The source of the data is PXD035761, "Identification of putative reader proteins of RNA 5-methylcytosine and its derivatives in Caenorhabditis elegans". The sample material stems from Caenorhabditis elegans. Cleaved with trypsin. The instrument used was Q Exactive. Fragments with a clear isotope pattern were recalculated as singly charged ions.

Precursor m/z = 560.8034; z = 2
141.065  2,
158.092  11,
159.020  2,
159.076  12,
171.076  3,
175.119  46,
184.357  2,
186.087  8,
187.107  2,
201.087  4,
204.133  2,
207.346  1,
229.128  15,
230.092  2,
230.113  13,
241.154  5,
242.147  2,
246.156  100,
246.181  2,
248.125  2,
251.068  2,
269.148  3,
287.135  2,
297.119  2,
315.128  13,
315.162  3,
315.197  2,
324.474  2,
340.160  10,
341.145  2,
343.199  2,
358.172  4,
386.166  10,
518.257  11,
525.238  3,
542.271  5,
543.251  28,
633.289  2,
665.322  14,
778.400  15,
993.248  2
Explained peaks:
y2 204.133
y5 518.257
y6 665.322
y7 778.400
b2 159.076
b3 230.113
b4 343.199
y2-NH3 187.107
y3-H2O 315.162
b2-H2O 141.065
internal-GAI 242.147
internal-ANE-H2O 297.119
internal-ANE 315.128
Proposed peptide: TGAILFANEGK (confidence 99%)
Monoisotopic mass: 1119.5924 Da; Error: -0.2 ppm; Bond coverage: 6 of 10; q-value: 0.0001; From protein: Endo/exonuclease/phosphatase domain-containing protein (CELE_T08B6.4, O44527); Residues: 199-209; Protein's organism: Caenorhabditis elegans; Measured neutral mass: 1119.592 Da; Order taken from the database: T1-G2, A7-E9, G10-K11